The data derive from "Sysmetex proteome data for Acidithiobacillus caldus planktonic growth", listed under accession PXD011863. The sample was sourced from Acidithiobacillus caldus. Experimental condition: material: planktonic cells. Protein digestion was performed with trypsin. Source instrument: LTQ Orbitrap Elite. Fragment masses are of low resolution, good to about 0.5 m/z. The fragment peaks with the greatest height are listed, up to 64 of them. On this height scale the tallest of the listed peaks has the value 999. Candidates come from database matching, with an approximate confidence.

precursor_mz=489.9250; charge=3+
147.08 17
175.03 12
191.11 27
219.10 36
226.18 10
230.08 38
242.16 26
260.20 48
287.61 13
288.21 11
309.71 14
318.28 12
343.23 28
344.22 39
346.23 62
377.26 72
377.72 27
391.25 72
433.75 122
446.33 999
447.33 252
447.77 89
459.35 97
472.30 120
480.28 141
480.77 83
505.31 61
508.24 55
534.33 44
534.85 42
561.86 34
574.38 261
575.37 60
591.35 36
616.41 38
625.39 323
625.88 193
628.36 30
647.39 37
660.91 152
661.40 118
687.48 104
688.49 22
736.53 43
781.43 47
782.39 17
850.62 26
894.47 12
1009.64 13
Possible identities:
#1 FANREYLDLAQK - 0.99
Modified residues: none
Elemental formula: C66H102N18O20
Precursor mass error: +0.9 ppm
Intensity explained: 40%
Bond coverage: 7 of 11
Precursor neutral mass: 1466.753 Da
Residues the ladder does not order: N3-E5, A10-K12
Fragment matches:
346.23,y(3)
459.35,y(4)
574.38,y(5)
687.48,y(6)
344.22,y(6)(2+)
850.62,y(7)
625.39,y(10)(2+)
660.91,y(11)(2+)
219.10,b(2)
781.43,b(6)
391.25,b(6)(2+)
894.47,b(7)
447.77,b(7)(2+)
505.31,b(8)(2+)
561.86,b(9)(2+)
616.41,y(10)-H2O(2+)
472.30,b(4)-NH3
191.11,a(2)
575.37,y(5) M+1
688.49,y(6) M+1
782.39,b(6) M+1